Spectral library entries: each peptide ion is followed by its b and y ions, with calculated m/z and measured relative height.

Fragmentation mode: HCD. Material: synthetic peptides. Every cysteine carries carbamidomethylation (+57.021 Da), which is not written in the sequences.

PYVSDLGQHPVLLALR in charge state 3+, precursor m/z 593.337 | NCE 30
175.119; 79 (y1)
261.123; 614 (b2)
288.203; 21 (y2)
359.240; 51 (y3)
360.192; 150 (b3)
391.268; 114 (y7^2)
447.224; 40 (b4)
459.798; 91 (y8^2)
472.324; 47 (y4)
499.241; 80 (b9^2)
552.338; 104 (y10^2)
562.251; 73 (b5)
585.408; 99 (y5)
597.301; 27 (b11^2)
608.880; 300 (y11^2)
666.393; 121 (y12^2)
675.335; 27 (b6)
684.477; 65 (y6)
709.909; 695 (y13^2)
732.356; 14 (b7)
745.904; 18 (b14^2)
759.444; 1000 (y14^2)
781.529; 754 (y7)
840.975; 454 (y15^2)
860.415; 54 (b8)
918.588; 127 (y8)
997.474; 48 (b9)
1103.668; 57 (y10)

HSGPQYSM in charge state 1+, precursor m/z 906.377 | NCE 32
225.098; 1000 (b2)
237.090; 88 (y2)
282.120; 373 (b3)
400.154; 83 (y3)
507.231; 650 (b5)
528.212; 72 (y4)
625.265; 886 (y5)
670.294; 789 (b6)
682.286; 436 (y6)
757.326; 347 (b7)
769.319; 148 (y7)

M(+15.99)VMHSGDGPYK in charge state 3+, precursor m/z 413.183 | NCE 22
147.113; 156 (y1)
204.118; 33 (y3^2)
232.629; 54 (y4^2)
247.111; 86 (b2)
258.109; 56 (b4^2)
290.142; 17 (y5^2)
301.625; 33 (b5^2)
310.176; 47 (y2)
362.169; 159 (y7^2)
378.152; 34 (b3)
387.649; 56 (b7^2)
416.160; 36 (b8^2)
430.698; 223 (y8^2)
464.250; 262 (y4)
464.686; 42 (b9^2)
496.219; 1000 (y9^2)
515.211; 59 (b4)
545.753; 358 (y10^2)
579.277; 127 (y5)
636.299; 143 (y6)
723.331; 279 (y7)
831.312; 86 (b8)
860.390; 39 (y8)

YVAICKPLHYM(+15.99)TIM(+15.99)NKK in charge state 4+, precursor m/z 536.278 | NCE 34
147.113; 280 (y1)
263.139; 324 (b2)
275.208; 61 (y2)
334.176; 104 (b3)
375.713; 23 (y6^2)
389.251; 40 (y3)
530.762; 107 (y8^2)
536.276; 1000 (b13^3)
541.794; 34 (b9^2)
565.951; 261 (y13^3)
599.291; 165 (y9^2)
603.646; 133 (y14^3)
607.291; 25 (b5)
623.302; 22 (b15^3)
627.325; 435 (y15^3)
649.370; 75 (y5)
655.833; 41 (y10^2)
660.347; 94 (y16^3)
704.360; 407 (y11^2)
747.368; 156 (b12^2)
750.418; 88 (y6)
768.407; 205 (y12^2)
848.423; 314 (y13^2)
877.427; 21 (b14^2)
897.453; 65 (y7)
904.965; 53 (y14^2)
1060.517; 42 (y8)
1197.575; 53 (y9)
1407.712; 31 (y11)

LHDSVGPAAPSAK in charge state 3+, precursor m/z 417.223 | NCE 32
147.113; 104 (y1)
201.621; 125 (y4^2)
218.150; 164 (y2)
237.140; 12 (y5^2)
251.150; 304 (b2)
276.642; 3 (b5^2)
305.182; 190 (y3)
321.184; 423 (y7^2)
349.695; 30 (y8^2)
353.680; 43 (b7^2)
366.177; 182 (b3)
389.198; 18 (b8^2)
402.235; 1000 (y4)
453.209; 223 (b4)
473.272; 412 (y5)
544.309; 618 (y6)
552.278; 63 (b5)
609.299; 618 (b6)
641.362; 150 (y7)
698.383; 58 (y8)
706.352; 4 (b7)
777.389; 59 (b8)
848.426; 6 (b9)